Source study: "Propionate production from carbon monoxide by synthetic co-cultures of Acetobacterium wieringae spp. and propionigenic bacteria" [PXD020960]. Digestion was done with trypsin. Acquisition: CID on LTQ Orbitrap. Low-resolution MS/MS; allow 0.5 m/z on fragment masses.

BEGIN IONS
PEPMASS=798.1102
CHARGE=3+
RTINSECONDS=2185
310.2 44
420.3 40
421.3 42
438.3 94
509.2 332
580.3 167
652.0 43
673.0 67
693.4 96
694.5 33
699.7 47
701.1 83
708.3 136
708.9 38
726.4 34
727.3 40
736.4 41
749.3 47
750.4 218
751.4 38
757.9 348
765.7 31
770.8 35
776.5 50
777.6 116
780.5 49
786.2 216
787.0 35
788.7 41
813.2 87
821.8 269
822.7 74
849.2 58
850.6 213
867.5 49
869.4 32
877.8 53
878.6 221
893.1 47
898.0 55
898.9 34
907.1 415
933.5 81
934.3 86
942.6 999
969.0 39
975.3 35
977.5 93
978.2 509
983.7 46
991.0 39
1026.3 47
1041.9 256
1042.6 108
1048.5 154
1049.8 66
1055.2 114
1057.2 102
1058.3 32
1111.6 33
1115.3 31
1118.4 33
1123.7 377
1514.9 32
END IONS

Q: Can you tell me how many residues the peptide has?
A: The peptide is 26 residues long.

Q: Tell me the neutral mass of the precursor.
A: Neutral mass = 3 × (m/z − 1.00728) = 2391.309 Da.

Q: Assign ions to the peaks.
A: 310.2 is y2+ +YK, 438.3 is y3+ +Q, 509.2 is y4+ +A, 580.3 is y5+ +A, 693.4 is y6+ +L, 750.4 is y7+ +G, 878.6 is y9+ +GA, 977.5 is y10+ +V, 1048.5 is y11+ +A, 849.2 is y18++, 934.3 is y20++ +GI, 991.0 is y21++ +N, 1055.2 is y23++ +GA, 1111.6 is y24++ +L, 673.0 is b15++, 708.3 is b16++ +A, 1514.9 is b17+ +V, 757.9 is b17++, 850.6 is b20++ +GAG, 907.1 is b21++ +L, 942.6 is b22++ +A, 978.2 is b23++ +A, 1041.9 is b24++ +Q, 1123.7 is b25++ +Y, 420.3 is y3-H2O+, 421.3 is y3-NH3+, 813.2 is b19-H2O++, 933.5 is b22-H2O++, 777.6 is b18-H2O++ or b9-H2O+, 821.8 is b19++ or y8+, 694.5 is y6+ isotope, 751.4 is y7+ isotope

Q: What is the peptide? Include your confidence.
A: GILGANGIVGAGHNIAVGAGLAAQYK (99%)

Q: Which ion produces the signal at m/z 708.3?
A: The ion b16++ accounts for m/z 708.3: the first 16 residues (GILGANGIVGAGHNIA), charge 2+.

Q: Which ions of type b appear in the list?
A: b15, b16, b17, b20, b21, b22, b23, b24 and b25.

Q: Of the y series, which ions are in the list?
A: y2, y3, y4, y5, y6, y7, y9, y10, y11, y18, y20, y21, y23 and y24.